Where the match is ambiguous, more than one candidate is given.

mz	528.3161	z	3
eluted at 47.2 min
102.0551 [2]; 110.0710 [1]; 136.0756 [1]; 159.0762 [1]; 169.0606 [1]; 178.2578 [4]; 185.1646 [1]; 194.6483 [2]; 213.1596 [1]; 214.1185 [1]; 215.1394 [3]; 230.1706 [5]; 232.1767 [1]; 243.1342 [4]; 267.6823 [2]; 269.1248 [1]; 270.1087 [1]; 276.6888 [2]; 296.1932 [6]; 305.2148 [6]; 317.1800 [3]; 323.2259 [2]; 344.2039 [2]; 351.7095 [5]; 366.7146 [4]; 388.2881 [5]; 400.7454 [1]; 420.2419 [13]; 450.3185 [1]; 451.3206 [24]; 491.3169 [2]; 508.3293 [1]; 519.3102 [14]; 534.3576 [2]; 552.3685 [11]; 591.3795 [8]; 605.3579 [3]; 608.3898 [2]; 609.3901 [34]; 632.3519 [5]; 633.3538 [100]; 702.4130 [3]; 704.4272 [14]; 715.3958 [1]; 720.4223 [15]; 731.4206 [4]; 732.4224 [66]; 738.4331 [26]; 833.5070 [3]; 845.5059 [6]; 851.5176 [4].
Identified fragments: y1 +K[TMTpro] at 451.3206 | y2 +T at 552.3685 | y2^2+ at 276.6888 | y3 +G at 609.3901 | y4 +E at 738.4331 | y5 +I at 851.5176 | b1 +[TMTpro]-D at 420.2419 | b2 +V at 519.3102 | b3 +N at 633.3538 | b4 +V at 732.4224 | b5 +I at 845.5059 | y2-18 at 534.3576 | y2-18^2+ at 267.6823 | y3-18 at 591.3795 | y3-18^2+ at 296.1932 | y4-18 at 720.4223 | y5-18 at 833.5070 | b4-17 at 715.3958 | a2 at 491.3169 | a3 at 605.3579 | a4 at 704.4272 | internal-GT at 159.0762 | internal-VI-28 at 185.1646 | internal-VI at 213.1596 | internal-VN at 214.1185 | internal-IE-28 at 215.1394 | internal-IE at 243.1342 | imm. E at 102.0551 | whole tag at 305.2148
Proposed peptide: [TMTpro]-DVNVIEGTK[TMTpro]
Certainty: 0.99
Close rivals: nothing close
Share of listed intensity explained: 87%
Species: Mus musculus
Measured neutral mass: 1581.926 Da
Order taken from the database: none

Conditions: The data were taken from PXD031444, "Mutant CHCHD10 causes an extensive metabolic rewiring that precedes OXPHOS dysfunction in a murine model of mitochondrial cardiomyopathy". The sample originates from Mus musculus. The sample: material: heart. Proteolytic enzyme: trypsin. Data were collected with HCD fragmentation on Orbitrap Fusion Lumos.